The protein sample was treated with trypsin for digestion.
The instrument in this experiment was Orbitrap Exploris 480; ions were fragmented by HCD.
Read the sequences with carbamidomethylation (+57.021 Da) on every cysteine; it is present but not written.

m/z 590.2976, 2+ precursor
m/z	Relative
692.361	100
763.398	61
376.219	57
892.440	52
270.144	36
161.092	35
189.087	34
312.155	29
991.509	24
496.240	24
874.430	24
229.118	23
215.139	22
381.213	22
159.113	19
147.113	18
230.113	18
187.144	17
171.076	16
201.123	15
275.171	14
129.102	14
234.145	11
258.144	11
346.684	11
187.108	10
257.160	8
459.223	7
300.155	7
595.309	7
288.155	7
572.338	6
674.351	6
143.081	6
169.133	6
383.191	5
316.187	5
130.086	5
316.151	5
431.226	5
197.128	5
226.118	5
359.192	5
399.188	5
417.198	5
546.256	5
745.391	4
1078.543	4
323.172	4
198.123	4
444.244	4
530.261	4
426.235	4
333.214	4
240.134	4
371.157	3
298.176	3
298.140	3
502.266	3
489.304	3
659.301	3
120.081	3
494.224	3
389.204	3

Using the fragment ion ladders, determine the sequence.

The precursor is at m/z 590.2976, its charge is 2+, and its neutral mass is 1178.581 Da.

For the y series, read from the C-terminus and start from water plus a proton (19.018):
y1 147.113: +128.095 = K
y2 234.145: +87.032 = S
y3 381.213: +147.068 = F
y4 496.240: +115.027 = D
y5 595.309: +99.069 = V
y6 692.361: +97.052 = P
y7 763.398: +71.037 = A
y8 892.440: +129.042 = E
y9 991.509: +99.069 = V
y10 1078.543: +87.034 = S
MH+ - last y ion: 101.04 = T

b fragments, read from the N-terminus, starting with one proton (1.007):
b2 189.087: +188.080 = a gap (could be G + M, or S + T, in either order)
b3 288.155: +99.068 = V
b4 417.198: +129.043 = E

Match = TSVEAPVDFSK, mass (calc.) = 1178.582 Da.

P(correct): 99%
Annotation:
immonium F 120.08
y1-H2O+ 129.10
y1-NH3+ 130.09
y1+ 147.11
int. SV-CO 159.11
a2+ 161.09
int. PV-CO 169.13
b2-H2O+ 171.08
int. SV 187.11
b2+ 189.09
int. PV 197.13
int. VE-CO 201.12
int. VE 229.12
y2+ 234.15
b3-H2O+ 270.14
b3+ 288.16
int. EAP 298.14
int. VEA 300.16
int. PVD 312.16
int. SVE 316.15
y6++ 346.68
y3+ 381.21
int. APVD 383.19
a4+ 389.20
b4-H2O+ 399.19
b4+ 417.20
int. PVDF 459.22
y4+ 496.24
int. PVDFS 546.26
y5+ 595.31
y6-H2O+ 674.35
y6+ 692.36
y7-H2O+ 745.39
y7+ 763.40
y8-H2O+ 874.43
y8+ 892.44
y9+ 991.51
y10+ 1078.54